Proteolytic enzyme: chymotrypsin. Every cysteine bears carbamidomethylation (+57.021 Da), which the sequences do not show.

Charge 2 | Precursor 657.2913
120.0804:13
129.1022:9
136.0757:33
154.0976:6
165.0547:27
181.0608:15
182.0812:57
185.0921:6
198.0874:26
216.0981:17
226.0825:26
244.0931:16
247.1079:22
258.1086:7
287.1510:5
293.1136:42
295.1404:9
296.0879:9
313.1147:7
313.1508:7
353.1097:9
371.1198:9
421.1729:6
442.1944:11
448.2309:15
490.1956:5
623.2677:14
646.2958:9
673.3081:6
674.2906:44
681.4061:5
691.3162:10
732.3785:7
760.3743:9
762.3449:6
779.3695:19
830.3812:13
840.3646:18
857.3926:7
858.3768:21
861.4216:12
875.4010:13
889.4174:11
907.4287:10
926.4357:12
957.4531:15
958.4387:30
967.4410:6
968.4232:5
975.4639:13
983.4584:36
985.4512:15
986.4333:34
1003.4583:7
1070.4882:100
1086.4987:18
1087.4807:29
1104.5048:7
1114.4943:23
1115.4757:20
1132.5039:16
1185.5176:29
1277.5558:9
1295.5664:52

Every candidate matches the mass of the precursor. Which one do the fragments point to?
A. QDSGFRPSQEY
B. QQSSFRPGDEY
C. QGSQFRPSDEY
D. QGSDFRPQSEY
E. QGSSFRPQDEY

Candidate A.

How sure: confident
Fragment assignments:
imm F: 120.0804
imm Y: 136.0757
y1: 182.0812
int(PS): 185.0921
a2: 216.0981
b2-H2O: 226.0825
b2: 244.0931
int(QE): 258.1086
y2-H2O: 293.1136
int(PSQ-H2O): 295.1404
b3-H2O: 313.1147
int(PSQ): 313.1508
b4-NH3: 371.1198
y3-H2O: 421.1729
int(PSQE): 442.1944
int(SGFR): 448.2309
y5: 623.2677
b6-H2O: 673.3081
b6-NH3: 674.2906
b6: 691.3162
y6-NH3: 762.3449
y6: 779.3695
b8-H2O: 857.3926
b8-NH3: 858.3768
b8: 875.4010
y7: 926.4357
a9: 975.4639
y8: 983.4584
b9-H2O: 985.4512
b9-NH3: 986.4333
b9: 1003.4583
y9: 1070.4882
a10: 1104.5048
b10-H2O: 1114.4943
b10-NH3: 1115.4757
b10: 1132.5039
y10: 1185.5176